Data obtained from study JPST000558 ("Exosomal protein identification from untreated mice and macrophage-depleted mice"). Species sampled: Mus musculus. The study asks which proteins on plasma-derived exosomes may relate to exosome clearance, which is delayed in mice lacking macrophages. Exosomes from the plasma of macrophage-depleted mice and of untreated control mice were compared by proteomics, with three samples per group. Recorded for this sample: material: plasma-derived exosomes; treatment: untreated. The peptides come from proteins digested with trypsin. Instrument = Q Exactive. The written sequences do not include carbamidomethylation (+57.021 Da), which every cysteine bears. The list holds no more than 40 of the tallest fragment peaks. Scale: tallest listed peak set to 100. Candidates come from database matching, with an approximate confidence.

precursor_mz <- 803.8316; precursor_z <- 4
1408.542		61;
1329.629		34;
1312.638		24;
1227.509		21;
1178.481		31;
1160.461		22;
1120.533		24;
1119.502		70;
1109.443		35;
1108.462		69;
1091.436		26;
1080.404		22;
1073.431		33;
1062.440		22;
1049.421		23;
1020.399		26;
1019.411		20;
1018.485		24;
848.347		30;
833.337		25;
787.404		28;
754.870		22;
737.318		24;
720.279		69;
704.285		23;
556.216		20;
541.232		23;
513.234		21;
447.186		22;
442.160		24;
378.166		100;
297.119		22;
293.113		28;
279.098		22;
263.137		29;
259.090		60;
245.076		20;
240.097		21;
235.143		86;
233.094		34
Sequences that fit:
1. VYDYYETDEFTVEEYSAPFSDGSEQGNA 0.90
Modified residues: none; Monoisotopic mass: 3211.2942 Da; Share of listed intensity explained: 41%; Taxon: Mus musculus; Residues the ladder does not order: V1-Y2, T7-D8, E9-A17, P18-A28
Peak identities:
378.166,b3
235.143,a2
1108.462,y11
1408.542,b11-18
263.137,b2
1091.436,y11-17
833.337,b6
442.160,int(YDY)
541.232,b4
704.285,b5
1049.421,b8
1160.461,b9-18
447.186,int(PFSD)
513.234,a4